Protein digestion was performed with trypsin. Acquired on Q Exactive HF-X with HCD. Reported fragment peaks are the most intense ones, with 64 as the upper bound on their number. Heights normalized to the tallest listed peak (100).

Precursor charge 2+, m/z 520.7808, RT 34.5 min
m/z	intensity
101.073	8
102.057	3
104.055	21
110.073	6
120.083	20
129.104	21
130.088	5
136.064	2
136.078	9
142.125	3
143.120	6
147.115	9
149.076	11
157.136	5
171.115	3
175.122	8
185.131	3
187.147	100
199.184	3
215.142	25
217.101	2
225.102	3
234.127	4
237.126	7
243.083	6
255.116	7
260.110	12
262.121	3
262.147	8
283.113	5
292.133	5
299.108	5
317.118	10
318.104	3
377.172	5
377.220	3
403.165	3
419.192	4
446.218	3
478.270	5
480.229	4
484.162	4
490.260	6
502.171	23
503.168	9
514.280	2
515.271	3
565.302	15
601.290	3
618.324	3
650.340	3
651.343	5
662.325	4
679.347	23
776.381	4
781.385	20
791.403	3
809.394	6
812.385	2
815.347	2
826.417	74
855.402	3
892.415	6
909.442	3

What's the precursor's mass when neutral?
Multiplying (m/z − 1.00728) by 2 gives a neutral mass of 1039.547 Da.

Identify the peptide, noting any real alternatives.
TIFNSTTTR (secure, 99%)

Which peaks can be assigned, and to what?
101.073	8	?
102.057	3	?
104.055	21	?
110.073	6	?
120.083	20	F immonium
129.104	21	?
130.088	5	?
136.064	2	?
136.078	9	?
142.125	3	?
143.120	6	?
147.115	9	?
149.076	11	?
157.136	5	?
171.115	3	?
175.122	8	y1
185.131	3	?
187.147	100	a2
199.184	3	?
215.142	25	b2
217.101	2	?
225.102	3	?
234.127	4	int FN-CO
237.126	7	?
243.083	6	?
255.116	7	?
260.110	12	?
262.121	3	int FN
262.147	8	?
283.113	5	?
292.133	5	?
299.108	5	?
317.118	10	?
318.104	3	?
377.172	5	?
377.220	3	y3
403.165	3	?
419.192	4	?
446.218	3	?
478.270	5	y4
480.229	4	?
484.162	4	?
490.260	6	?
502.171	23	?
503.168	9	?
514.280	2	?
515.271	3	?
565.302	15	y5
601.290	3	?
618.324	3	?
650.340	3	?
651.343	5	?
662.325	4	y6-NH3
679.347	23	y6
776.381	4	?
781.385	20	?
791.403	3	?
809.394	6	y7-NH3
812.385	2	?
815.347	2	?
826.417	74	y7
855.402	3	?
892.415	6	?
909.442	3	?